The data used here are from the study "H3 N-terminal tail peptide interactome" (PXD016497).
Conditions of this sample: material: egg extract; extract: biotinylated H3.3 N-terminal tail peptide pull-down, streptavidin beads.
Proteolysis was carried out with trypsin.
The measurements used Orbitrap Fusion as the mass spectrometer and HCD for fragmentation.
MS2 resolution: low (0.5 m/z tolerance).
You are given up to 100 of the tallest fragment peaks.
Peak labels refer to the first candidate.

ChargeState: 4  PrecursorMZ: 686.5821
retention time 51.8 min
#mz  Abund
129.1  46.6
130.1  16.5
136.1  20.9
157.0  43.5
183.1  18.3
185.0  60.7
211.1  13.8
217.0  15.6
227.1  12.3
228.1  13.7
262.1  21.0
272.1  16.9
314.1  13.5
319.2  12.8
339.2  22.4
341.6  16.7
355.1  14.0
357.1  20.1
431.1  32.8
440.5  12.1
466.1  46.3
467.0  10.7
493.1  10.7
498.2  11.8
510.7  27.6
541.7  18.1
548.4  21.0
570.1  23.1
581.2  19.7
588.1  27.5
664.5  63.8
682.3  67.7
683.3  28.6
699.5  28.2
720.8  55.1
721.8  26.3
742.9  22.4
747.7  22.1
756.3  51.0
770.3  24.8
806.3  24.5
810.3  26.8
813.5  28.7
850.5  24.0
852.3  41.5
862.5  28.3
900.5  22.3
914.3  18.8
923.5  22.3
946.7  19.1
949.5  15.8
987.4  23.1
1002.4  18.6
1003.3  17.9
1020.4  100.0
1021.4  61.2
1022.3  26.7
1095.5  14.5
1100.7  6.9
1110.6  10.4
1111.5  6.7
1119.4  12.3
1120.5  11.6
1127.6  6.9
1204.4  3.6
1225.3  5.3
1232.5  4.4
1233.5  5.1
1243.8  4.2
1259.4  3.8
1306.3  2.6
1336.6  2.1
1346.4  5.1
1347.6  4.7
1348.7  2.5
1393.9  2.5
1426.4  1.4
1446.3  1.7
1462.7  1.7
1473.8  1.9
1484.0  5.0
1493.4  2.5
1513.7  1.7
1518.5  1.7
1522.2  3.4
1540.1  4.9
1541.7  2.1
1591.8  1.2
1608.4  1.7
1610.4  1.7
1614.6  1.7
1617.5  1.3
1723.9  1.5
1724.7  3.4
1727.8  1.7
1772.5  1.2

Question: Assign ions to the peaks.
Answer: immonium Y 136.1 | a(2) or y(1)-H2O 157.0 | b(2) 185.0 | b(3) 272.1 | y(3) 319.2 | y(6)++ 341.6 | b(4)-H2O 355.1 | y(4) 466.1 | y(4) iso1 467.0 | y(9)++ 510.7 | y(5) 581.2 | y(6) 682.3 | y(6) iso1 683.3 | b(14)++ 699.5 | b(15)++ 756.3 | y(7) 810.3 | b(17)++ 862.5 | y(8) 923.5 | y(9)-H2O 1002.4 | y(9) 1020.4 | y(9) iso1 1021.4 | y(10) 1119.4 | y(11) 1232.5

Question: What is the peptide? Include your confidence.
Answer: LASTGGSEHGAYEHNIVPLQTDFSGR (prob. 99%)

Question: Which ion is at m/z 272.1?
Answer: The ion at m/z 272.1 is b(3), corresponding to the first 3 residues (LAS), charge 1+.

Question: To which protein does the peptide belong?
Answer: Integrator complex subunit 14 (ints14.S, A0A1L8GSI6), residues 488 to 513.